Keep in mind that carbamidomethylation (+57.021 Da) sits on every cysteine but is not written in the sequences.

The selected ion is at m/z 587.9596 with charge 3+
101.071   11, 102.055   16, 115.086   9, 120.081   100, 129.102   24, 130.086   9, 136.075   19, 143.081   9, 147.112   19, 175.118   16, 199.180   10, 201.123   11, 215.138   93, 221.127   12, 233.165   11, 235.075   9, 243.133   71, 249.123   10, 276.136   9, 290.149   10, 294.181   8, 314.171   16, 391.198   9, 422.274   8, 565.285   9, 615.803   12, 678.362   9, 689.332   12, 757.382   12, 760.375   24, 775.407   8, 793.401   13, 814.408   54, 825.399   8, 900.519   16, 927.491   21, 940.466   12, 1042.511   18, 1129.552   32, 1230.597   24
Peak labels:
* 102.055 = E immonium
* 115.086 = internal AA-CO
* 120.081 = F immonium
* 129.102 = y1-H2O
* 130.086 = y1-NH3
* 136.075 = Y immonium
* 143.081 = internal AA
* 147.112 = y1
* 215.138 = a2
* 221.127 = internal FT-CO
* 243.133 = b2
* 249.123 = internal FT
* 290.149 = internal AAF
* 294.181 = y2
* 314.171 = b3
* 391.198 = internal DKF
* 422.274 = y3
* 565.285 = y10 2+
* 615.803 = y11 2+
* 689.332 = y12 2+
* 757.382 = y6
* 760.375 = y14 2+
* 814.408 = y7
* 927.491 = y8
* 1042.511 = y9
* 1129.552 = y10
* 1230.597 = y11
ID: LEAAFTSDLGGYDKFK
Confidence: 0.99
Molecular formula: C81H120N18O26
Calculated monoisotopic mass: 1760.8621 Da
Precursor error: -2.9 ppm
Intensity explained: 82%
Precursor neutral mass: 1760.857 Da

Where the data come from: Proteins were proteolysed with trypsin. Data were collected with HCD fragmentation on Orbitrap Exploris 480.